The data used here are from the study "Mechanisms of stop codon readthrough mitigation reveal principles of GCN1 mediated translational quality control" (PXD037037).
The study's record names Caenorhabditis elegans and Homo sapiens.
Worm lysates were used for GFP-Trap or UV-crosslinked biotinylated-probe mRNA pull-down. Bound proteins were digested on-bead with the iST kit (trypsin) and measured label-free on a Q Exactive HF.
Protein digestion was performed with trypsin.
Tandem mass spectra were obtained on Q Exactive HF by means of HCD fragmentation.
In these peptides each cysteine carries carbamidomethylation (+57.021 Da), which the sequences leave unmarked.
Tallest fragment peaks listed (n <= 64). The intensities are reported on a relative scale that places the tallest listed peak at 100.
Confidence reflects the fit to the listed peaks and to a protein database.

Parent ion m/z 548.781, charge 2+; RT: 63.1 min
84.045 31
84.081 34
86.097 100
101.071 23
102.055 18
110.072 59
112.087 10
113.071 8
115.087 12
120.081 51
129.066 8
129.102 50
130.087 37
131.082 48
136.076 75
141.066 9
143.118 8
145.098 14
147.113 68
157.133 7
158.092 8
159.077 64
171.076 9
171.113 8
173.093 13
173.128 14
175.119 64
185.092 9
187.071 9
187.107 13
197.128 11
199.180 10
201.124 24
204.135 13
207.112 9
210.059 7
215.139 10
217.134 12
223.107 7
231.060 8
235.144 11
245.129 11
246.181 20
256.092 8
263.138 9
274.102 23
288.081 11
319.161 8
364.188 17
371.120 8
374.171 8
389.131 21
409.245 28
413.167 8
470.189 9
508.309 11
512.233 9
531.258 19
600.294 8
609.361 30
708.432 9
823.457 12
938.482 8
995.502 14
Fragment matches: 147.11 = y_1 +K | 246.18 = y_2 +V | 409.25 = y_3 +Y | 508.31 = y_4 +V | 609.36 = y_5 +T | 708.43 = y_6 +V | 823.46 = y_7 +D | 938.48 = y_8 +D | 995.50 = y_9 +G | 159.08 = b_2 +TG | 274.10 = b_3 +D | 389.13 = b_4 +D | 129.10 = y_1-H2O | 130.09 = y_1-NH3 | 141.07 = b_2-H2O | 256.09 = b_3-H2O | 371.12 = b_4-H2O | 470.19 = b_5-H2O | 131.08 = a_2 | 288.08 = int GDD | 364.19 = int TVY | 84.08 = K-NH3 immonium | 136.08 = Y immonium
Call: TGDDVTVYVK (prob. 0.99)
Modified residues: none | Share of listed intensity explained: 47% | Backbone bonds with an ion: 9 of 9 | From protein: TransThyretin-Related family domain (CELE_F17E9.4, O61522) | Organism: Caenorhabditis elegans | Neutral mass: 1095.547 Da | Residues the ladder does not order: none